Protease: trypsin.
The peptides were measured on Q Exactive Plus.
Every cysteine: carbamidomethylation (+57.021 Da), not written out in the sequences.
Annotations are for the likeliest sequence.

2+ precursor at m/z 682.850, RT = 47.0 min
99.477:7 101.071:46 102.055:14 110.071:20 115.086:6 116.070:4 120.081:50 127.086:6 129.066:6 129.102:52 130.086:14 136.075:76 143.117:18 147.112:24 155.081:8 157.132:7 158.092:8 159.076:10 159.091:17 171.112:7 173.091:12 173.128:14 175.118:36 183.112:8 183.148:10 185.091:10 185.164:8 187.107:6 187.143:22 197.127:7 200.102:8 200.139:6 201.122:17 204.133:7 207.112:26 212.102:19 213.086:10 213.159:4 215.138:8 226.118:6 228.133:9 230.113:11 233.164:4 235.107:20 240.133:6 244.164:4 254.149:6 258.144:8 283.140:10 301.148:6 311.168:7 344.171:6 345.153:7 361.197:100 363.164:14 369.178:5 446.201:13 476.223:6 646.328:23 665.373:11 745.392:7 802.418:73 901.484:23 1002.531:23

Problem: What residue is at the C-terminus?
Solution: That is arginine (R).

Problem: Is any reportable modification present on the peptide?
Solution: None.

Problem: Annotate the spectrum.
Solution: {"y1": 175.118, "y2": 361.197, "y3": 476.223, "y5": 646.328, "y6": 745.392, "y7": 802.418, "y8": 901.484, "y9": 1002.531, "b2": 235.107, "b3": 363.164, "y1-NH3": 158.092, "y2-NH3": 344.171, "b3-H2O": 345.153, "b4-H2O": 446.201, "a2": 207.112, "int VA-CO": 143.117, "int VA": 171.112, "int TV-CO": 173.128, "int TV-H2O": 183.112, "int AQ": 200.102, "int TV": 201.122, "int QT-H2O": 212.102, "int GVA": 228.133, "int QT": 230.113, "int TVG-H2O": 240.133, "int TVG": 258.144, "int AQT-H2O": 283.140, "int AQT": 301.148, "imm Q": 101.071, "imm Y": 136.075, "imm W": 159.091}

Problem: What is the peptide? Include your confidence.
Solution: YAQTVGVAVDWR (secure)

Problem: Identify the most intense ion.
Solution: The ion observed at m/z 361.197 is y2. It represents the last 2 residues (WR), charge 1+.

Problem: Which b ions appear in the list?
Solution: b2 and b3.